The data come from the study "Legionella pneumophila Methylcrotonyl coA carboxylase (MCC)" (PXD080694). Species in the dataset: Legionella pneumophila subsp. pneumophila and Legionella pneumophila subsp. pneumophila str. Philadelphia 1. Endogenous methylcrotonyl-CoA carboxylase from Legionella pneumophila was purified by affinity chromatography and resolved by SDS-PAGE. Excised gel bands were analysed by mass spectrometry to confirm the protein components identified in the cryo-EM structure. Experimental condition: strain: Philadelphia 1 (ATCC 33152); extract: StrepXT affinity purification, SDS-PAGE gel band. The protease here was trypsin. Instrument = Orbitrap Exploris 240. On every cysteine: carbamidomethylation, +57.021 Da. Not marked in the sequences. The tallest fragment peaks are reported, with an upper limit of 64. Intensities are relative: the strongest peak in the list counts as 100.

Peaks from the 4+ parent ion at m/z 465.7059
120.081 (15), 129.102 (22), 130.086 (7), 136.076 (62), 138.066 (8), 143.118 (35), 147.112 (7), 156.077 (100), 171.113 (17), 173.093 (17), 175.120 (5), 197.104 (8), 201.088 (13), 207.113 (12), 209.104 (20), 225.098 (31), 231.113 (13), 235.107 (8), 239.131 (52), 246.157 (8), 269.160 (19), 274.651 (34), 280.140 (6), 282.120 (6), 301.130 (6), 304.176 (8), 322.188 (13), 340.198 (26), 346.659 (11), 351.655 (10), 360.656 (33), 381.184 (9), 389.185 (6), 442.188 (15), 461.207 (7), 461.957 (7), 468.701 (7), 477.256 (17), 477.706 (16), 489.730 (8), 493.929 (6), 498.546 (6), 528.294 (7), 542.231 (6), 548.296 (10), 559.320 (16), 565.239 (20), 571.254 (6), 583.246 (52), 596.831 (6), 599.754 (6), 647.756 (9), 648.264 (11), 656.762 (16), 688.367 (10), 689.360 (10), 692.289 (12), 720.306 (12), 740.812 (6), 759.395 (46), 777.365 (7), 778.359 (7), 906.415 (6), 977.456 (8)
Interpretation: HSGVSDHYAENDAHALH
Estimated confidence: 99%
Modifications: none
Molecular formula: C78H110N26O28
Calculated mass: 1858.7983 Da
Species: Legionella pneumophila
Precursor neutral mass: 1858.794 Da
Residues whose order the peaks leave open: H1-S2, S5-D6, N11-D12
Fragment assignments:
156.077  y1
269.160  y2
340.198  y3
477.256  y4
239.131  y4++
548.296  y5
274.651  y5++
777.365  y7
389.185  y7++
906.415  y8
225.098  b2
282.120  b3
381.184  b4
583.246  b6
720.306  b7
360.656  b7++
442.188  b8++
477.706  b9++
542.231  b10++
656.762  b12++
692.289  b13++
138.066  y1-H2O
322.188  y3-H2O
565.239  b6-H2O
351.655  b7-H2O++
468.701  b9-H2O++
647.756  b12-H2O++
197.104  a2
461.207  parent-H2O++++
173.093  internal AE-CO
201.088  internal AE
207.113  internal YA-CO
209.104  internal AH
235.107  internal YA
280.140  internal AHA
301.130  internal HY
136.076  imm. Y
648.264  b12-H2O++ isotope